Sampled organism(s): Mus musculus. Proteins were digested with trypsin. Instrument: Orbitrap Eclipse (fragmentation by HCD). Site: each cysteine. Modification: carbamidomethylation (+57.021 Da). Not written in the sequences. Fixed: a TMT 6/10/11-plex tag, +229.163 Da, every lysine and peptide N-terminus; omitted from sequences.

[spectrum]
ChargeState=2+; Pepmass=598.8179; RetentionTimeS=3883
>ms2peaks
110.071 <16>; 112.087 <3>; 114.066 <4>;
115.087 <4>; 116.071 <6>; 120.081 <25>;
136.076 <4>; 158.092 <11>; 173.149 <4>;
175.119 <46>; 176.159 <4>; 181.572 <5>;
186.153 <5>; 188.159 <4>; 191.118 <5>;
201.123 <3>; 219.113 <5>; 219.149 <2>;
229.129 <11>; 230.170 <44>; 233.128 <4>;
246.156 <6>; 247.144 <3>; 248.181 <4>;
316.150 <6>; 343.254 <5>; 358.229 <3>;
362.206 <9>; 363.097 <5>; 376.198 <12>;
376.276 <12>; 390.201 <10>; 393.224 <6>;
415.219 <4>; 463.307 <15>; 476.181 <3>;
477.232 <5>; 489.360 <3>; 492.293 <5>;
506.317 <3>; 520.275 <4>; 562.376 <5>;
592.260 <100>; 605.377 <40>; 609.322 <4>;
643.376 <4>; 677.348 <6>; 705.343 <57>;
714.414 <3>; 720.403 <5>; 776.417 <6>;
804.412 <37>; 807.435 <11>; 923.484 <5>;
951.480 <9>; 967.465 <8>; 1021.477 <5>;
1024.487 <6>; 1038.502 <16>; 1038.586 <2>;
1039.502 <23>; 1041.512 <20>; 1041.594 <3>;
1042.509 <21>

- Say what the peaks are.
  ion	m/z
y1	175.12
y2	246.16
y3	393.22
y4	492.29
y5	605.38
y6	720.40
y7	807.44
b1	390.20
b2	477.23
b3	592.26
b4	705.34
b5	804.41
b6	951.48
y1-NH3	158.09
y2-NH3	229.13
y3-NH3	376.20
a1	362.21
a4	677.35
a5	776.42
a6	923.48
internal-FA-CO	191.12
internal-FA	219.11
internal-VF-CO	219.15
internal-VF	247.14
internal-SDI	316.15
internal-SDIV	415.22
Imm-R-NH3	112.09
Imm-F	120.08
intact tag	230.17

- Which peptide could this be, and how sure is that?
  CSDIVFAR, probability 99%

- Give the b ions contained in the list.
  b1, b2, b3, b4, b5 and b6.

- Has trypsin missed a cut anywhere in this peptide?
  No site was missed.

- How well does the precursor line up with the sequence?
  Calculated m/z 598.8184 implies an error of -0.8 ppm.

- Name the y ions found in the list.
  y1, y2, y3, y4, y5, y6 and y7.